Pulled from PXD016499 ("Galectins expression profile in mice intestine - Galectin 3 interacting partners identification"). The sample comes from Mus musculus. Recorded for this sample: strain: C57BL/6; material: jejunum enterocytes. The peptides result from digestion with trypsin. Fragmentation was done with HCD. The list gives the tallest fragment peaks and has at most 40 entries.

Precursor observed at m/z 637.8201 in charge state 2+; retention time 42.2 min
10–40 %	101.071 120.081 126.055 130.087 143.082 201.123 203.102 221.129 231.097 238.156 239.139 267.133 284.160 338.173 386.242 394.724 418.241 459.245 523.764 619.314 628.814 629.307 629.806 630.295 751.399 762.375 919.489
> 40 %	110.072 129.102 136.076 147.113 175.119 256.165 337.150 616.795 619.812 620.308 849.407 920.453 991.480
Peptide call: (ac)-QIAASSQESVGR (confidence 55%); else anything else (confidence 45%)
Peak labels:
ion	m/z
imm Q	101.071
a(1)+	143.082
y(1)+	175.119
a(2)+	256.165
b(2)-NH3+	267.133
b(2)+	284.160
y(6)++	338.173
y(4)+	418.241
precursor-H2O++	628.814
precursor-NH3++	629.307
precursor-NH3++ isotope	629.806
y(7)+	762.375
y(8)+	849.407
y(9)+	920.453
y(10)+	991.480